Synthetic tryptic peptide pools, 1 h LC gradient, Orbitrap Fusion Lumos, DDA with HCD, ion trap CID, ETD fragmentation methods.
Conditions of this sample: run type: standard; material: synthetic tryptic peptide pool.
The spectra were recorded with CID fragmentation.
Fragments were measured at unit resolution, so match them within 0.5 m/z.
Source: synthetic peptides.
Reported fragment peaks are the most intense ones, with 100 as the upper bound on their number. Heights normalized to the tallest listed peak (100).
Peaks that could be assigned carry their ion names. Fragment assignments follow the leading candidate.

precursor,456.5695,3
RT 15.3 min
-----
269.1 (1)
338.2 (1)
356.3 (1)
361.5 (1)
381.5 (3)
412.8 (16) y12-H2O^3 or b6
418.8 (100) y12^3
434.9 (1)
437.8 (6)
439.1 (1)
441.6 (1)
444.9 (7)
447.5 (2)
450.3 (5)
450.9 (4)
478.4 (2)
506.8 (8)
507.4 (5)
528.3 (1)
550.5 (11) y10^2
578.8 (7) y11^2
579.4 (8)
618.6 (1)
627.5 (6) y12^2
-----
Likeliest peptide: GGPGSGGHGPLRYR 0.99
Mods: none | Chemical formula: C58H90N22O17 | Matched intensity: 70% | Bond coverage: 3 of 13 | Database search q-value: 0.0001 | Measured neutral mass: 1366.687 Da | Residues the ladder does not order: S5-R14